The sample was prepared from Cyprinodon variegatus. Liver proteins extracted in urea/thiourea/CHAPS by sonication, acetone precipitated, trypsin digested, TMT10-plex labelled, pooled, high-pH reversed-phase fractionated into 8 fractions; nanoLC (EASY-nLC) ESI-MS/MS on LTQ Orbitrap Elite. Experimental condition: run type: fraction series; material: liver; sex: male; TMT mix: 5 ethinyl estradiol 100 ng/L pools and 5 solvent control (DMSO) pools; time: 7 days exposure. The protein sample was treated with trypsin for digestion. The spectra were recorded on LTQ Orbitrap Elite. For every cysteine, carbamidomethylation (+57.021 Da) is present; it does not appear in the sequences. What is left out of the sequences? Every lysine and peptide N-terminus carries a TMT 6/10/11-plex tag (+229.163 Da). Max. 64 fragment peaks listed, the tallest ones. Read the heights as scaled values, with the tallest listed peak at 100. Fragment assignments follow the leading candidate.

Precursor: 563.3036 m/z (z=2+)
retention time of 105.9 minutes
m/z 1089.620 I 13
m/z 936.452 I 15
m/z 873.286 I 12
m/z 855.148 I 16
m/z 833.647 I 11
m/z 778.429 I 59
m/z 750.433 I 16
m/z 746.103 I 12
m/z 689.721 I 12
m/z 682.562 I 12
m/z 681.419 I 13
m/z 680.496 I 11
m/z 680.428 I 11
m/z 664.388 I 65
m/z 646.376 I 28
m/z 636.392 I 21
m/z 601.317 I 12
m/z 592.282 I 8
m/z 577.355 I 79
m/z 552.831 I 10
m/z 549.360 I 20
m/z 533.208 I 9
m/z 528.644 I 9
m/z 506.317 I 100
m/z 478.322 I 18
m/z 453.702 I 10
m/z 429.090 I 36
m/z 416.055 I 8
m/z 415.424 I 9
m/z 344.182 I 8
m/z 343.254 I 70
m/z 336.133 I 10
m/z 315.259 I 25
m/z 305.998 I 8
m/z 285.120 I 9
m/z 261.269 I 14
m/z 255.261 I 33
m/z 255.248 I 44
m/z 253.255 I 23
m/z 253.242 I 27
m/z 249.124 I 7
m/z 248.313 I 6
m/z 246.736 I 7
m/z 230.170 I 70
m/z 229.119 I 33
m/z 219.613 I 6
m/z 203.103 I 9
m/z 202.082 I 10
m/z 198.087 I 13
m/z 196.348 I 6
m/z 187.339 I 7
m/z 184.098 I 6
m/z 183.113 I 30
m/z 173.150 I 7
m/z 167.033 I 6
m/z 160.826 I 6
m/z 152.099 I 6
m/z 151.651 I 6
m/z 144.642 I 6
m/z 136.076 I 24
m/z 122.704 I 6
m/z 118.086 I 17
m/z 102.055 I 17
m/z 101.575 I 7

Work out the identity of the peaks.
102.055 is E immonium, 118.086 is y1+, 136.076 is Y immonium, 202.082 is int SN, 229.119 is y2-H2O+, 230.170 is intact tag, 315.259 is a1+, 343.254 is b1+, 478.322 is a2+, 506.317 is b2+, 549.360 is a3+, 577.355 is b3+, 636.392 is a4+, 646.376 is b4-H2O+, 664.388 is b4+, 750.433 is a5+, 778.429 is b5+

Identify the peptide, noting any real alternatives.
1) LYASNTEV | 0.99

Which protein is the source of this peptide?
UBC core domain-containing protein (A0A3Q2CA52), residues 146 to 153.

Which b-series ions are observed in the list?
b1, b2, b3, b4 and b5.